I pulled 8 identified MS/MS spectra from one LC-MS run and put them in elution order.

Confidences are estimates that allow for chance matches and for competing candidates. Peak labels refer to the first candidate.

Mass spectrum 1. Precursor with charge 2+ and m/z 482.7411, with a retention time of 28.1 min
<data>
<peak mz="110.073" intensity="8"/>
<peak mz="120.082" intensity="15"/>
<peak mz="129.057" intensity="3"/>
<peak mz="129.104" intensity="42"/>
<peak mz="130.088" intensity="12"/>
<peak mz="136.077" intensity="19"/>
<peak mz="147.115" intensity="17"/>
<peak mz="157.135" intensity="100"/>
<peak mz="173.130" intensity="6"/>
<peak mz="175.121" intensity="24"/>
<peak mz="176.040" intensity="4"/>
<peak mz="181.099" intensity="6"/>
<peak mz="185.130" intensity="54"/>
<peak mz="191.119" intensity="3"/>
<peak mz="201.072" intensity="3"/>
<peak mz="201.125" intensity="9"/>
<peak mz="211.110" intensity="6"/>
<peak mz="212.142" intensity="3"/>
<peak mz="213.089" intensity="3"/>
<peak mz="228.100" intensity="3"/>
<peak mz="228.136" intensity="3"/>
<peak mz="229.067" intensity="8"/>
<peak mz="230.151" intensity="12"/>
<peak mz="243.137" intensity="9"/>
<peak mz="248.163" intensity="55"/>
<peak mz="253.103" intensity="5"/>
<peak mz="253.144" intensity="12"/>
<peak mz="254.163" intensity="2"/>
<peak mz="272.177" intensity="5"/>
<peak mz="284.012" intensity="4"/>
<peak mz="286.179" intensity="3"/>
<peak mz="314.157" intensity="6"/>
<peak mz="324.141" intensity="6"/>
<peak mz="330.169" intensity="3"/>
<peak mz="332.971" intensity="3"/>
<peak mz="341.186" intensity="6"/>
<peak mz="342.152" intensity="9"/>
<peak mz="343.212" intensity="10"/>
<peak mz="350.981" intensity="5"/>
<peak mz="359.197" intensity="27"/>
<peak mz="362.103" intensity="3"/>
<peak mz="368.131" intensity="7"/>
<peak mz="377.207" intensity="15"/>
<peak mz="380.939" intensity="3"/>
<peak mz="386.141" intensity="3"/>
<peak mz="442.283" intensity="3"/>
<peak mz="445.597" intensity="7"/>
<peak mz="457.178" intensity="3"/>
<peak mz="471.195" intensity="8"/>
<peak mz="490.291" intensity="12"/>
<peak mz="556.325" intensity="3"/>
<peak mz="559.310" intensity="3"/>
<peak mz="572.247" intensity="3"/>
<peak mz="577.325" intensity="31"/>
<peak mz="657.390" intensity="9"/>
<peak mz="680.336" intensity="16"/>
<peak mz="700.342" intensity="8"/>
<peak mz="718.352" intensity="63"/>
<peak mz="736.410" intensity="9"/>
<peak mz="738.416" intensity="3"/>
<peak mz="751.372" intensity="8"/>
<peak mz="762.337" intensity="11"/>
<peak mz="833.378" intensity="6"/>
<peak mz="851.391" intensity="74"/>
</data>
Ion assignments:
147.115 y1+ +K
248.163 y2+ +T
377.207 y3+ +E
490.291 y4+ +L
577.325 y5+ +S
228.136 b2+ +(+43.01)-IA
130.088 y1-NH3+
230.151 y2-H2O+
359.197 y3-H2O+
559.310 y5-H2O+
129.104 a1+
330.169 int SLE
Likeliest peptide: (+43.01)-IAC(+57.02)SLETK
Match confidence: 99%
Runners-up: -
Calculated mass: 963.4695 Da
Source protein: T-box transcription factor TBX20 (TBX20, Q9UMR3)
Observed mass: 963.468 Da

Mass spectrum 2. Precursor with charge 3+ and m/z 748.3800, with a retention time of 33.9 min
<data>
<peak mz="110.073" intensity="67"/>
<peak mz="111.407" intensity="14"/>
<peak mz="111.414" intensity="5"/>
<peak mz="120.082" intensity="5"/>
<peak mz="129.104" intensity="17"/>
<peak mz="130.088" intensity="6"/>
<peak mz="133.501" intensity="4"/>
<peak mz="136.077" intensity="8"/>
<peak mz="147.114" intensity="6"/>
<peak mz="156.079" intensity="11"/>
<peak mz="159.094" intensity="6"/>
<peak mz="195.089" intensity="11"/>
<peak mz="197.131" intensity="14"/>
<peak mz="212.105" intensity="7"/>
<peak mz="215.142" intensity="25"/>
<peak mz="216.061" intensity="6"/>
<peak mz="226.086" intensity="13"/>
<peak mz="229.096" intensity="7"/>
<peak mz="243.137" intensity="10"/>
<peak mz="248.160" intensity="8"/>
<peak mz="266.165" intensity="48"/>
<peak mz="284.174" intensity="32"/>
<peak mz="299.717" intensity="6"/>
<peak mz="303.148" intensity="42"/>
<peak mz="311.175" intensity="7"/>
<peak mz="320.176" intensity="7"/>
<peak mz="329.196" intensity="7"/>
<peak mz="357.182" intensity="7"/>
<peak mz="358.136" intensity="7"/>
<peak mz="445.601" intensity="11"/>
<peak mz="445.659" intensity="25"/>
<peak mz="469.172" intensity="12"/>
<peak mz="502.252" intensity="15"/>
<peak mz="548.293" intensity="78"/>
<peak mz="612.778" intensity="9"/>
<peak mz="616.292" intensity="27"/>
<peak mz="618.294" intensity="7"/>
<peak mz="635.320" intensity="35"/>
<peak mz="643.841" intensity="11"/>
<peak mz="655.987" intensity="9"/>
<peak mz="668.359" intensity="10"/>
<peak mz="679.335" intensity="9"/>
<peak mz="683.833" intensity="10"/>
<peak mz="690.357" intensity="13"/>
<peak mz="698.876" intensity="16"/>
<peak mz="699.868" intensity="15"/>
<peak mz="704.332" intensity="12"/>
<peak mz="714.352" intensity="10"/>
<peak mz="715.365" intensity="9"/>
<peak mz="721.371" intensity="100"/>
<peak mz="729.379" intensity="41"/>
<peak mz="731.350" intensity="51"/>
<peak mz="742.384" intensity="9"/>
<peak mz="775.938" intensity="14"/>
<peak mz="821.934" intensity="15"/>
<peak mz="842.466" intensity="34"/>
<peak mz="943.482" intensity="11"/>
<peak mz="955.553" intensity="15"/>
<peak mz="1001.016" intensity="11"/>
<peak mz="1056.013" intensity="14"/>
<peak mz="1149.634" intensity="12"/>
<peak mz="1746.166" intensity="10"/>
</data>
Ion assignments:
147.114 y1+ +K
284.174 y2+ +H
502.252 y4+ +SM
616.292 y5+ +N
729.379 y6+ +L
842.466 y7+ +I
955.553 y8+ +I
1149.634 y10+ +GH
129.104 y1-H2O+
130.088 y1-NH3+
266.165 y2-H2O+
742.384 precursor-H2O+++
110.073 imm. H
120.082 imm. F
Likeliest peptide: (+42.01)-LTNNHLDPFGHIILNSMHK
Match confidence: 90%
Runners-up: -
Calculated mass: 2242.1317 Da
Observed mass: 2242.118 Da

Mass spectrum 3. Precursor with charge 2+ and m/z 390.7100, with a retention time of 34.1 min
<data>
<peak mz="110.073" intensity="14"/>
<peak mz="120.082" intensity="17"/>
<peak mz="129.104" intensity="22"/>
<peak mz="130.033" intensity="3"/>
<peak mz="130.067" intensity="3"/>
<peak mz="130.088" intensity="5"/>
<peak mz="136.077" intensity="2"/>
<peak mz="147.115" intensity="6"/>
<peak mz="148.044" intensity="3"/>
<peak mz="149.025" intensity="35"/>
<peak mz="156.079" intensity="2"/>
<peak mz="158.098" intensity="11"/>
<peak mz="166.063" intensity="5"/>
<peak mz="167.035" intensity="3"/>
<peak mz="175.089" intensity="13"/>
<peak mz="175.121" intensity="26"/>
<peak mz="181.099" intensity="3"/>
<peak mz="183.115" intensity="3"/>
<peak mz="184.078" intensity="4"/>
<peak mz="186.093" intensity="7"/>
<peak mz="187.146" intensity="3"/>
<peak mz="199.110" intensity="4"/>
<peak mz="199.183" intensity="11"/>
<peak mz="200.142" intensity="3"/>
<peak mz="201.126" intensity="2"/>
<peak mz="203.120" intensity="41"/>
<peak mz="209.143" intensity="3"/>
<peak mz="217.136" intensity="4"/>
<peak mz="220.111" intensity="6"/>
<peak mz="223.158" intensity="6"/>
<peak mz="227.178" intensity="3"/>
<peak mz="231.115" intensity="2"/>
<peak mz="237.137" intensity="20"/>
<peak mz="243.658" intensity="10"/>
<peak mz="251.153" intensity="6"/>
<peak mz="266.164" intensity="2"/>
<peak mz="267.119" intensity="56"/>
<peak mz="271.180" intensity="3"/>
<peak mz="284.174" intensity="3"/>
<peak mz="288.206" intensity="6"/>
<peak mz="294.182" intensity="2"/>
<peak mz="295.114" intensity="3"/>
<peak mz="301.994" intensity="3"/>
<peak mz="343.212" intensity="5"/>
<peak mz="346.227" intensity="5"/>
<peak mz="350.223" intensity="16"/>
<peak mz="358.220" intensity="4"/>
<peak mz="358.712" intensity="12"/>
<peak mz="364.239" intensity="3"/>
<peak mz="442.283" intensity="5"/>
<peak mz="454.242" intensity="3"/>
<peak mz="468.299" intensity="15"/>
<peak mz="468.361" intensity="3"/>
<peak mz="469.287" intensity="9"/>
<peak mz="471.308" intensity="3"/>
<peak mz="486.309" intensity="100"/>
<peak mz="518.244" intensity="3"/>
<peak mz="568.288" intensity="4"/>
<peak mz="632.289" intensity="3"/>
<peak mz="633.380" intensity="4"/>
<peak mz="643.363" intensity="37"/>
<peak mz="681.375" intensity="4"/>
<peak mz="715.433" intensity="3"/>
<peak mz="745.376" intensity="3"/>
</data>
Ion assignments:
175.121 y1+ +R
288.206 y2+ +I
486.309 y4+ +PT
243.658 y4++
633.380 y5+ +F
295.114 b2+ +M(+15.99)F
271.180 y2-NH3+
468.299 y4-H2O+
469.287 y4-NH3+
231.115 b2-CH4SO+
267.119 a2+
358.712 precursor-CH4SO++
120.082 imm. F
Likeliest peptide: M(+15.99)FPTIR
Match confidence: 90%
Runners-up: -
Calculated mass: 779.4000 Da
Source protein: T-box transcription factor TBX20 (TBX20, Q9UMR3)
Observed mass: 779.405 Da

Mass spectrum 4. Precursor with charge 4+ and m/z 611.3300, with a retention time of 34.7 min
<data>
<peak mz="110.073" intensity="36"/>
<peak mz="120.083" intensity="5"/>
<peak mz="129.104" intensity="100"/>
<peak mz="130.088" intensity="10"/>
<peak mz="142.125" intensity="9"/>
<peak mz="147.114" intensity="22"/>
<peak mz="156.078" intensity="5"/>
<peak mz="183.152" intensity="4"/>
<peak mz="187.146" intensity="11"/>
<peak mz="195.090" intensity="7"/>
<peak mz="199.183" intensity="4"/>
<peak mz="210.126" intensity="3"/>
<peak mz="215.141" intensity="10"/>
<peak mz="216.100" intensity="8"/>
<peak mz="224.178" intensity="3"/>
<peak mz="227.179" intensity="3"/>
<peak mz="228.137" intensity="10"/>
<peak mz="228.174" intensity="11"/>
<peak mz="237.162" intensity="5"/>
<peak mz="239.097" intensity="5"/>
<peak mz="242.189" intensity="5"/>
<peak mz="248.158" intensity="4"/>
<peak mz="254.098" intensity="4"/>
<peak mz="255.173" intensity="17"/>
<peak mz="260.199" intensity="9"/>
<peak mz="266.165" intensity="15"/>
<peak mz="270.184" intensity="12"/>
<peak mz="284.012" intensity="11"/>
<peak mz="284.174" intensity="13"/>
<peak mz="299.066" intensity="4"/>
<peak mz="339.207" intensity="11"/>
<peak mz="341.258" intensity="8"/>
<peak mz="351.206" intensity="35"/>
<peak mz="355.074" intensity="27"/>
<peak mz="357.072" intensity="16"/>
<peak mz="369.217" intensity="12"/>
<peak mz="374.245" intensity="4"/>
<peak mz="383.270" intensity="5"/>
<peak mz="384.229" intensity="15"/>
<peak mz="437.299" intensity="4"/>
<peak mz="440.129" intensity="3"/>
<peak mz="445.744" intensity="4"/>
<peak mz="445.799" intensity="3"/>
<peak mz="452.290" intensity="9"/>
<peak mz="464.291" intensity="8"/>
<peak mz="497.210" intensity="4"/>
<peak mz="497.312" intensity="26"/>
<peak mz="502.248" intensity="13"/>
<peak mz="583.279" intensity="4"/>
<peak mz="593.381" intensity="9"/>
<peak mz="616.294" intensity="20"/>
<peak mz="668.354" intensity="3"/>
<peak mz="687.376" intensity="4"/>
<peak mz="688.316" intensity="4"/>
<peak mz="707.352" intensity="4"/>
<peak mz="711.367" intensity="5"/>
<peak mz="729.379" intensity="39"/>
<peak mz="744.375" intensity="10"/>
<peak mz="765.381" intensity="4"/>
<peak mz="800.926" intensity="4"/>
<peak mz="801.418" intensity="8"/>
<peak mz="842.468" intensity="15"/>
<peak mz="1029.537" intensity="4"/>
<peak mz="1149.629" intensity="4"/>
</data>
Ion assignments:
147.114 y1+ +K
284.174 y2+ +H
502.248 y4+ +SM
616.294 y5+ +N
729.379 y6+ +L
842.468 y7+ +I
1149.629 y10+ +GHI
228.174 b2+ +VK
341.258 b3+ +L
129.104 y1-H2O+
130.088 y1-NH3+
266.165 y2-H2O+
711.367 y6-H2O+
110.073 imm. H
Likeliest peptide: VKLTNNELDQHGHIILNSMHK via the M+1 peak
Match confidence: 85%
Runners-up: something else [15%]
Calculated mass: 2440.2645 Da
Observed mass: 2441.291 Da (M+1 peak)

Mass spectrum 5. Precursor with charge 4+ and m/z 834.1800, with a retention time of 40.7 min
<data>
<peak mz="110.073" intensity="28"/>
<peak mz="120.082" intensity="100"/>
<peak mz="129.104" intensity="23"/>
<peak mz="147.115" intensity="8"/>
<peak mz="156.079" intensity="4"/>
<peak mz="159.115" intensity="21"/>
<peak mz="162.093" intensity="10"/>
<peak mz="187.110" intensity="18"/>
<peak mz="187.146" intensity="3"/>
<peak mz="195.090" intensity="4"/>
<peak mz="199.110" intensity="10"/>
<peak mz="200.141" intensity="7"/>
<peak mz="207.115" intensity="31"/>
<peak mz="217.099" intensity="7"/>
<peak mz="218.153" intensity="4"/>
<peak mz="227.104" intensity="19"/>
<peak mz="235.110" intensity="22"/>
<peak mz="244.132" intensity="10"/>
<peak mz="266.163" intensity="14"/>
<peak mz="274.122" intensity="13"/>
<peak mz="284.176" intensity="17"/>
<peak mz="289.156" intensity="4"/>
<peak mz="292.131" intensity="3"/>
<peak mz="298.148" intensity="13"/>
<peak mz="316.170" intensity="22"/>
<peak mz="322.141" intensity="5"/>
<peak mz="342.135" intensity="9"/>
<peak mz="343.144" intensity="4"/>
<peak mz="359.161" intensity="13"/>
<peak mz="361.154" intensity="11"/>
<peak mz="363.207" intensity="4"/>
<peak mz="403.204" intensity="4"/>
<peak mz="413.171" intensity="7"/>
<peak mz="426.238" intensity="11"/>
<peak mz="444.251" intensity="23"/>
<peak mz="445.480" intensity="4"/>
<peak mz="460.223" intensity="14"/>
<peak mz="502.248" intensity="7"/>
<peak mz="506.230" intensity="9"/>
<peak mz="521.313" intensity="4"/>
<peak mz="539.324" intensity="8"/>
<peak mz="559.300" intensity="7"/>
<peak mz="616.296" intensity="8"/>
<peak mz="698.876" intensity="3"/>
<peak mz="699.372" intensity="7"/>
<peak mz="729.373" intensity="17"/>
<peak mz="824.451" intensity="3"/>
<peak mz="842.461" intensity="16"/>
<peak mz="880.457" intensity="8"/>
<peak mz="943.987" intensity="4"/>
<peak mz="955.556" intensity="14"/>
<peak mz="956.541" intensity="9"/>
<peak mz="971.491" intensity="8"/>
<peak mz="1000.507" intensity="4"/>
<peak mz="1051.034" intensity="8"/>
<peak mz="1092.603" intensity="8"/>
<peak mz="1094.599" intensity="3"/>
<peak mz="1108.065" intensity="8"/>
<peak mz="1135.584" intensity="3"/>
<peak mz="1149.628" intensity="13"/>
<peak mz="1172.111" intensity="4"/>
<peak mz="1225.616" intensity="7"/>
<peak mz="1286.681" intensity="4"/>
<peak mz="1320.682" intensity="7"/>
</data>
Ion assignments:
147.115 y1+ +K
284.176 y2+ +H
502.248 y4+ +SM
616.296 y5+ +N
729.373 y6+ +L
842.461 y7+ +I
955.556 y8+ +I
1092.603 y9+ +H
1149.628 y10+ +G
1286.681 y11+ +H
1000.507 y17++
1051.034 y18++ +T
129.104 y1-H2O+
266.163 y2-H2O+
824.451 y7-H2O+
698.876 y12-H2O++
699.372 y12-NH3++
110.073 imm. H
120.082 imm. F
Likeliest peptide: (+43.01)-QMVSFEKVKLTNNELDQHGHIILNSMHK
Match confidence: 90%
Runners-up: -
Calculated mass: 3332.6758 Da
Source protein: T-box transcription factor TBX20 (TBX20, Q9UMR3)
Observed mass: 3332.691 Da

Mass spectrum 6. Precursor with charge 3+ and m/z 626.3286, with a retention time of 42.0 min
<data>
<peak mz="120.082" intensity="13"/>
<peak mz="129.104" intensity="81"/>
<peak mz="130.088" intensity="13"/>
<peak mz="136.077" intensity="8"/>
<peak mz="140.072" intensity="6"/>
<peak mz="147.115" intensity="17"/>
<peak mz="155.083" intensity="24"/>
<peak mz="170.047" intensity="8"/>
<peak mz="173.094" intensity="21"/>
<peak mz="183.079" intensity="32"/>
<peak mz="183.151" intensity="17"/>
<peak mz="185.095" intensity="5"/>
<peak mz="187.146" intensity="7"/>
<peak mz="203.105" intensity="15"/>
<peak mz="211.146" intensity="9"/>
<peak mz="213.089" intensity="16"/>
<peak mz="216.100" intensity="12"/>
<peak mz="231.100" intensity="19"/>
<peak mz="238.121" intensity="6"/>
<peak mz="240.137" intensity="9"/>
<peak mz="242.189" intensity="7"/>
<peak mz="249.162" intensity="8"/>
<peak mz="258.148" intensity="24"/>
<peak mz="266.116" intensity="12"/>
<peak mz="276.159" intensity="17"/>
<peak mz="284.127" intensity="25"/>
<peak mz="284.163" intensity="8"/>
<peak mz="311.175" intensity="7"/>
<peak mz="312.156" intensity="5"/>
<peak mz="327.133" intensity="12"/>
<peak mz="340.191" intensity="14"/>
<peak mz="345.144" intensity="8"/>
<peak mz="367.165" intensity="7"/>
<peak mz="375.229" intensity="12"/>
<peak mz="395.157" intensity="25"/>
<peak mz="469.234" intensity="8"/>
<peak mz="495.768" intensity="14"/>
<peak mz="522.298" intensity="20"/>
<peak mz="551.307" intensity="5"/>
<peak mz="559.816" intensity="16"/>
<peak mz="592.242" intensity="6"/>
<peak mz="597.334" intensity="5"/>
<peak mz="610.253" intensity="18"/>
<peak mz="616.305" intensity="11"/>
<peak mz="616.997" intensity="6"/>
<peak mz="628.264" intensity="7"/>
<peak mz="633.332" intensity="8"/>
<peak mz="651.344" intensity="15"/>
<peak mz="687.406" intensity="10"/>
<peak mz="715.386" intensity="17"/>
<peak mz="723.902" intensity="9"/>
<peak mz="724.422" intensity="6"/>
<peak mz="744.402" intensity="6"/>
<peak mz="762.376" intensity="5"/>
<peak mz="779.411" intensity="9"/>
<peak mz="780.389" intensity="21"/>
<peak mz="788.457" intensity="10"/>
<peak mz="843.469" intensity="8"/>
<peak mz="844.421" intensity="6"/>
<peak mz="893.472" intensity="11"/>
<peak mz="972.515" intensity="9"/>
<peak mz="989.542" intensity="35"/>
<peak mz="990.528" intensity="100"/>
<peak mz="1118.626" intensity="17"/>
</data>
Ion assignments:
147.115 y1+ +K
276.159 y2+ +E
375.229 y3+ +V
522.298 y4+ +F
651.344 y5+ +Q(+0.98)
780.389 y6+ +E
893.472 y7+ +L
990.528 y8+ +P
495.768 y8++
1118.626 y9+ +K
559.816 y9++
723.902 y12++ +NTI
129.104 y1-H2O+
130.088 y1-NH3+
258.148 y2-H2O+
633.332 y5-H2O+
762.376 y6-H2O+
972.515 y8-H2O+
551.307 y9-NH3++
715.386 y12-NH3++
183.079 b2-H2O+
284.127 b3-H2O+
628.264 b6-H2O+
173.094 a2+
183.151 int PL-CO
203.105 int TE-CO
211.146 int PL
213.089 int TE-H2O
216.100 int NT
231.100 int TE
242.189 int IK
327.133 int TEN-H2O
340.191 int PLE
345.144 int TEN
469.234 int PLEQ(+0.98)
616.305 int PLEQ(+0.98)F
120.082 imm. F
Likeliest peptide: EATENTIKPLEQ(+0.98)FVEK
Match confidence: 99%
Runners-up: -
Calculated mass: 1875.9466 Da
Source protein: T-box transcription factor TBX20 (TBX20, Q9UMR3)
Observed mass: 1875.964 Da

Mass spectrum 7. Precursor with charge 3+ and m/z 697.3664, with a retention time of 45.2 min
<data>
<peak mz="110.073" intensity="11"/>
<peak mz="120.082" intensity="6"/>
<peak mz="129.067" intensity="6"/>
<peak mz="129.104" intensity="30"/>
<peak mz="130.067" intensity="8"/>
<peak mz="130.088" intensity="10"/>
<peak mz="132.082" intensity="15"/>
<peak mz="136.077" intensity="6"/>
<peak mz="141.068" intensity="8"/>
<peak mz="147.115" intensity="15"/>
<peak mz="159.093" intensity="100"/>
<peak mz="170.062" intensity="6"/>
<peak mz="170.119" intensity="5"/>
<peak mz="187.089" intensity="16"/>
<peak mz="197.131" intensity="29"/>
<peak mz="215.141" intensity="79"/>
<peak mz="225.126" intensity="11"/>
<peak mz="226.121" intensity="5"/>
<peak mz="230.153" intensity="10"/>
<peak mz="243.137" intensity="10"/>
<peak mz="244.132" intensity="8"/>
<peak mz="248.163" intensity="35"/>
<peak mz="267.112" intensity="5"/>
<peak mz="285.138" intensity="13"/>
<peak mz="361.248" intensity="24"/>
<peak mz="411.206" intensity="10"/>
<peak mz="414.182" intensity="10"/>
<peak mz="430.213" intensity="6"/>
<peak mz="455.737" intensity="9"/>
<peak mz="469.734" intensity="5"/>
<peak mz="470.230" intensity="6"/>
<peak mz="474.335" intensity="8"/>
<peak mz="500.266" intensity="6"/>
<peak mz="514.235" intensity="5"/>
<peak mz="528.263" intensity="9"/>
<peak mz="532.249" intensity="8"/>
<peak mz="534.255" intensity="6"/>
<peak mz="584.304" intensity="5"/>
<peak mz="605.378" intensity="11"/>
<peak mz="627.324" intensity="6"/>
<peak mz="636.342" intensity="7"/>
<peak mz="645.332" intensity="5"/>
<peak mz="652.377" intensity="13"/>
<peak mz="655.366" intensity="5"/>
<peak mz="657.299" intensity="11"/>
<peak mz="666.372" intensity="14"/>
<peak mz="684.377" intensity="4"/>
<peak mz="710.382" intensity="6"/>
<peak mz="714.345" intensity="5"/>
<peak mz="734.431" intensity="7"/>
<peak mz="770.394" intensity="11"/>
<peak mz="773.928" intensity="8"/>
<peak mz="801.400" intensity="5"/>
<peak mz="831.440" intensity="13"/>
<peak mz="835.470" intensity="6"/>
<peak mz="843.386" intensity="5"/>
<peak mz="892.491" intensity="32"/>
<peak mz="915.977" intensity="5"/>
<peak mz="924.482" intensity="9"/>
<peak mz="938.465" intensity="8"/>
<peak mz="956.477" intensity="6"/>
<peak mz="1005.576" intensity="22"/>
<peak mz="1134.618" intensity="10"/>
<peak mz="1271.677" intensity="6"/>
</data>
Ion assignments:
147.115 y1+ +K
248.163 y2+ +T
361.248 y3+ +I
474.335 y4+ +I
605.378 y5+ +M
835.470 y7+ +TE
892.491 y8+ +G
1005.576 y9+ +L
1134.618 y10+ +E
1271.677 y11+ +H
636.342 y11++
773.928 y13++ +KF
831.440 y14++ +D
924.482 y15++ +W
243.137 b2+ +EL
956.477 b7+
129.104 y1-H2O+
130.088 y1-NH3+
230.153 y2-H2O+
915.977 y15-NH3++
225.126 b2-H2O+
411.206 b3-H2O+
801.400 b6-H2O+
938.465 b7-H2O+
469.734 b7-H2O++
470.230 b7-NH3++
534.255 b8-H2O++
215.141 a2+
244.132 int DK
267.112 int HE
285.138 int FH
414.182 int FHE
430.213 int WDK
528.263 int DKFH
110.073 imm. H
120.082 imm. F
159.093 imm. W
Likeliest peptide: ELWDKFHELGTEMIITK
Match confidence: 90%
Runners-up: -
Calculated mass: 2089.0554 Da
Observed mass: 2089.077 Da

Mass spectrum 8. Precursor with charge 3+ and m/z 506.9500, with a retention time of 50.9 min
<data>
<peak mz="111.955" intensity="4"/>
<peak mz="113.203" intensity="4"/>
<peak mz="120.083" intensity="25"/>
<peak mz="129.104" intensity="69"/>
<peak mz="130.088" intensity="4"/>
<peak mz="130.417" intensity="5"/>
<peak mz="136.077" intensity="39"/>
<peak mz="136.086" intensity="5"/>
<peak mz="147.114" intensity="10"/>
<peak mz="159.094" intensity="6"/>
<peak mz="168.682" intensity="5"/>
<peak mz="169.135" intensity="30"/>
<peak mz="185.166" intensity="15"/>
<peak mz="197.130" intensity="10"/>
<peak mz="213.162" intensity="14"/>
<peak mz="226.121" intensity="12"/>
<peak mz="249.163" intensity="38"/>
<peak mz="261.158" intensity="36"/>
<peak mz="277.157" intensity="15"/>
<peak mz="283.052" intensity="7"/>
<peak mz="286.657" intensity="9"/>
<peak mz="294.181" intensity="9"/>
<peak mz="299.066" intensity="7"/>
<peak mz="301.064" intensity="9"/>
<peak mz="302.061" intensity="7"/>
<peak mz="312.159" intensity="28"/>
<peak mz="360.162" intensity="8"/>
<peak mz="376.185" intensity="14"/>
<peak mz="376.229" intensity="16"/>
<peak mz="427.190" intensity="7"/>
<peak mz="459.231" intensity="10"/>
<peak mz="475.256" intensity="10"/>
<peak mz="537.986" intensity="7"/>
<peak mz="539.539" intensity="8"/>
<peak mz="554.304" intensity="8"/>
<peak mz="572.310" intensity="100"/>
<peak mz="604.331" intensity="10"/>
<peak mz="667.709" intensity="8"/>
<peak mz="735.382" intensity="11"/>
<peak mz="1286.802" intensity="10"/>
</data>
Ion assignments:
147.114 y1+ +K
261.158 y2+ +N
376.185 y3+ +D
475.256 y4+ +V
572.310 y5+ +P
286.657 y5++
277.157 b2+ +YI
376.229 b3+ +V
735.382 b6+ +LMD
129.104 y1-H2O+
130.088 y1-NH3+
554.304 y5-H2O+
249.163 a2+
169.135 int VP-CO
185.166 int IV-CO
197.130 int VP
213.162 int IV
312.159 int PVD
360.162 int LMD
459.231 int VLMD
136.077 imm. Y
Likeliest peptide: YIVLMDIVPVDNK
Match confidence: 99%
Runners-up: -
Calculated mass: 1517.8164 Da
Source protein: T-box transcription factor TBX20 (TBX20, Q9UMR3)
Observed mass: 1517.828 Da

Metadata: Source species: Homo sapiens. Enzymatic digestion was performed using trypsin. Fragmentation technique: HCD.